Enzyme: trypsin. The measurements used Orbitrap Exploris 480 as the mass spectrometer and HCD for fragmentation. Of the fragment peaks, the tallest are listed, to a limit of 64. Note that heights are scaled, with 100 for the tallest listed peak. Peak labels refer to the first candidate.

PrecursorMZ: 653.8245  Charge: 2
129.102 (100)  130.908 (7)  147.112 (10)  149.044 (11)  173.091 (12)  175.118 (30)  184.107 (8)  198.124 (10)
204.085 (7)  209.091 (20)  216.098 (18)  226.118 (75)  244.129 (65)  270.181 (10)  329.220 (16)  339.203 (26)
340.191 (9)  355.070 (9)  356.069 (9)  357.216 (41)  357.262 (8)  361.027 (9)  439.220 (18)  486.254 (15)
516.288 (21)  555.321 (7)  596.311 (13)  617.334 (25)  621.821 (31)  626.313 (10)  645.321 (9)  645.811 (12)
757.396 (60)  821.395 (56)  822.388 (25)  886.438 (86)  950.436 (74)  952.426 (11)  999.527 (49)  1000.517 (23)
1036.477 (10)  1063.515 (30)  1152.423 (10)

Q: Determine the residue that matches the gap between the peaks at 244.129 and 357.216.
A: The step is 113.087; leucine or isoleucine (L/I) has residue mass 113.084 and matches it.

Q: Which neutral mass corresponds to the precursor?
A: Computed: 1305.634 Da. Method: (m/z − 1.00728) × 2.

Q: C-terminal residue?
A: Residue: arginine (R).

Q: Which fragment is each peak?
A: 175.118 is y1 +R, 516.288 is y5, 617.334 is y6 +T, 821.395 is y8 +GM[+15.9949], 950.436 is y9 +E, 1063.515 is y10 +I, 596.311 is y11++ +K, 244.129 is b2 +DK, 357.216 is b3 +I, 486.254 is b4 +E, 757.396 is y8-CH4SO, 886.438 is y9-CH4SO, 999.527 is y10-CH4SO, 226.118 is b2-H2O, 339.203 is b3-H2O, 340.191 is b3-NH3, 626.313 is b6-CH4SO, 329.220 is a3, 621.821 is p-CH4SO++

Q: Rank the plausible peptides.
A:
  DKIEGM[+15.9949]TGANVR | 0.99